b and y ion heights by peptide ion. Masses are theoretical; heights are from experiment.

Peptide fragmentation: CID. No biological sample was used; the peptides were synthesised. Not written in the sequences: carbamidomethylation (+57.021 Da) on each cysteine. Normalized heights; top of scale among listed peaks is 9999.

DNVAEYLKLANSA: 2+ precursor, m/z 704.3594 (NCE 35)
230.077	600 [b2];
291.130	1400 [y3];
302.177	400 [y6++];
329.146	1200 [b3];
358.719	100 [y7++];
362.167	200 [y4];
400.183	800 [b4];
440.250	300 [y8++];
467.237	200 [b8++];
475.251	1200 [y5];
523.779	400 [b9++];
529.225	1500 [b5];
540.290	300 [y10++];
559.298	1100 [b10++];
589.824	1200 [y11++];
603.346	5000 [y6];
616.320	2099 [b11++];
646.846	4899 [y12++];
659.836	9999 [b12++];
692.289	1500 [b6];
716.430	1700 [y7];
805.373	3000 [b7];
879.493	2500 [y8];
933.468	1400 [b8];
1008.536	1400 [y9];
1046.552	1100 [b9];
1079.573	1700 [y10];
1117.589	6098 [b10];
1178.642	200 [y11];
1231.632	800 [b11]

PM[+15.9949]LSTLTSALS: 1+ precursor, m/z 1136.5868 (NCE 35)
358.180	1100 [b3];
445.212	900 [b4];
478.251	200 [y5];
546.259	600 [b5];
591.335	200 [y6];
659.343	1700 [b6];
692.383	200 [y7];
760.391	1600 [b7];
779.415	300 [y8];
847.423	900 [b8];
892.499	2600 [y9];
918.460	3000 [b9];
1031.544	9999 [b10];
1039.534	300 [y10]

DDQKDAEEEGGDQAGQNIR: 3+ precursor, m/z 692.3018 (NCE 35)
244.111	200 [b4++];
288.203	700 [y2];
359.120	400 [b3];
393.714	400 [y7++];
402.246	1999 [y3];
451.228	400 [y8++];
466.186	300 [b8++];
479.739	400 [y9++];
487.215	400 [b4];
508.249	900 [y10++];
530.305	1899 [y4];
559.218	500 [b10++];
572.771	600 [y11++];
587.326	9999 [y5];
602.242	200 [b5];
637.292	1000 [y12++];
645.242	1000 [b12++];
658.363	5000 [y6];
673.279	700 [b6];
701.813	300 [y13++];
709.271	2199 [b13++];
737.332	200 [y14++];
744.790	8700 [b14++];
773.300	1300 [b15++];
786.422	1300 [y7];
794.845	200 [y15++];
802.321	1700 [b7];
837.330	2600 [b16++];
858.893	400 [y16++];
894.351	1700 [b17++];
901.449	500 [y8];
922.922	200 [y17++];
931.364	1400 [b8];
950.893	5097 [b18++];
958.470	500 [y9];
1015.492	700 [y10];
1060.406	1400 [b9];
1117.428	500 [b10];
1174.449	300 [b11];
1289.476	300 [b12]

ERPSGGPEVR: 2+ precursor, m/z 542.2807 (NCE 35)
175.119	500 [y1];
274.187	2199 [y2];
286.151	2500 [b2];
341.169	100 [b7++];
399.709	1300 [y8++];
405.691	200 [b8++];
470.236	400 [b4];
477.759	9999 [y9++];
500.283	600 [y4];
527.257	500 [b5];
557.304	300 [y5];
584.279	300 [b6];
614.326	800 [y6];
681.331	300 [b7];
701.358	300 [y7];
798.410	6899 [y8];
810.374	3501 [b8];
909.442	1000 [b9]

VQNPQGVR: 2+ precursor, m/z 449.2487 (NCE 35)
175.119	400 [y1];
228.134	5000 [b2];
331.209	600 [y3];
335.685	400 [y6++];
342.177	2400 [b3];
399.714	900 [y7++];
459.267	100 [y4];
556.320	5400 [y5];
567.289	300 [b5];
670.363	9999 [y6];
723.378	500 [b7]

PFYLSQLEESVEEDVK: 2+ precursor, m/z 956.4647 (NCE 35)
361.208	700 [y3];
408.192	3798 [b3];
467.722	200 [y8++];
490.251	1500 [y4];
521.276	2199 [b4];
608.308	1600 [b5];
619.293	3798 [y5];
696.330	500 [y12++];
718.362	3899 [y6];
736.366	3000 [b6];
752.872	200 [y13++];
805.394	5800 [y7];
834.404	1300 [y14++];
849.451	4599 [b7];
907.938	1100 [y15++];
934.436	9701 [y8];
978.493	1600 [b8];
1063.479	9999 [y9];
1107.536	3501 [b9];
1176.563	8398 [y10];
1194.568	1200 [b10];
1293.636	700 [b11];
1304.622	3300 [y11];
1391.654	9999 [y12];
1422.679	1100 [b12];
1504.738	2800 [y13];
1551.721	800 [b13];
1666.748	1600 [b14];
1667.801	3200 [y14];
1765.817	700 [b15]

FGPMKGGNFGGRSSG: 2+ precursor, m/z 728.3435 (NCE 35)
302.150	600 [b3];
406.204	100 [y4];
433.190	400 [b4];
463.226	300 [y5];
512.252	800 [y11++];
520.247	700 [y6];
561.285	400 [b5];
577.772	200 [y12++];
603.795	700 [b12++];
618.307	500 [b6];
626.299	4699 [y13++];
647.311	400 [b13++];
654.809	2199 [y14++];
667.316	1000 [y7];
675.328	200 [b7];
690.828	300 [b14++];
781.359	300 [y8];
789.371	300 [b8];
838.380	1200 [y9];
895.402	9999 [y10];
936.440	400 [b9];
993.461	100 [b10];
1023.497	2099 [y11];
1154.537	400 [y12]